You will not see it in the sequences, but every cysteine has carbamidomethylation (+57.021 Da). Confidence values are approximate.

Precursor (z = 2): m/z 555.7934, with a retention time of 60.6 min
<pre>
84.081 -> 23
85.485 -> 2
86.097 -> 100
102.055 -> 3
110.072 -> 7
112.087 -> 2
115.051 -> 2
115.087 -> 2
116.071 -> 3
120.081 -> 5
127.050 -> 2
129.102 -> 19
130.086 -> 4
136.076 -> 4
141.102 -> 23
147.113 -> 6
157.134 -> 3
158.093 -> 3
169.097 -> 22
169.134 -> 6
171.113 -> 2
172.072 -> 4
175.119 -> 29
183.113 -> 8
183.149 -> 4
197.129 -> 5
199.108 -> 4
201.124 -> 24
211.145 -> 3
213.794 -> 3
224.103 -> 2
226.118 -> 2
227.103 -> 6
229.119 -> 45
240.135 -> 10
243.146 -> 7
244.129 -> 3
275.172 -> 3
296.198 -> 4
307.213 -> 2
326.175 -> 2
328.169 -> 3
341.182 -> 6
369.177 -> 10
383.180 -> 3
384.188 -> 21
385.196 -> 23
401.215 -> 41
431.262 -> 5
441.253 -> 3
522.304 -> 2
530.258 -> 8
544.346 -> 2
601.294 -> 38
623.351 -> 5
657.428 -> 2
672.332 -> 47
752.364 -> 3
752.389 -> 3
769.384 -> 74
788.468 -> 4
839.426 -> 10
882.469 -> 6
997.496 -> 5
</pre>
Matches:
1) IDLPAAEPER (high)
Modified residues: none | Formula: C48H79N13O17 | Calculated mass: 1109.5717 Da | Intensity explained: 75% | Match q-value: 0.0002 | Protein: Elongation factor 4 (lepA, P65271) | Observed mass: 1109.572 Da
Annotated peaks: immonium L/I at 86.097, immonium E at 102.055, immonium R-NH3 at 112.087, int. PA-CO at 141.102, y1-NH3 at 158.093, int. PA at 169.097, y1 at 175.119, int. LP-CO at 183.149, int. EP-CO at 199.108, a2 at 201.124, int. LP at 211.145, int. EP at 227.103, b2 at 229.119, int. PAA at 240.135, int. PAAE at 369.177, y3-NH3 at 384.188, y7^2 at 385.196, y3 at 401.215, y4 at 530.258, y5 at 601.294, y6 at 672.332, y7-NH3 at 752.364, y7 at 769.384, y8 at 882.469, y9 at 997.496
Another precursor seems to contribute: GGGVSETFTVR (2+, m/z 555.28): b2 at 115.051, b3 at 172.072, y4 at 522.304, y5 at 623.351, y6 at 752.389, y7 at 839.426

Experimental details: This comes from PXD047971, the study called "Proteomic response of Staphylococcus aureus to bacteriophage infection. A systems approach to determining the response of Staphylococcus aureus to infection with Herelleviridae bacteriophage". Material from Staphylococcus aureus was analysed. Sample details: strain: SA191REV (sequence type 239); material: cells; medium: LB. The enzyme used for digestion was trypsin. Instrument | Q Exactive HF.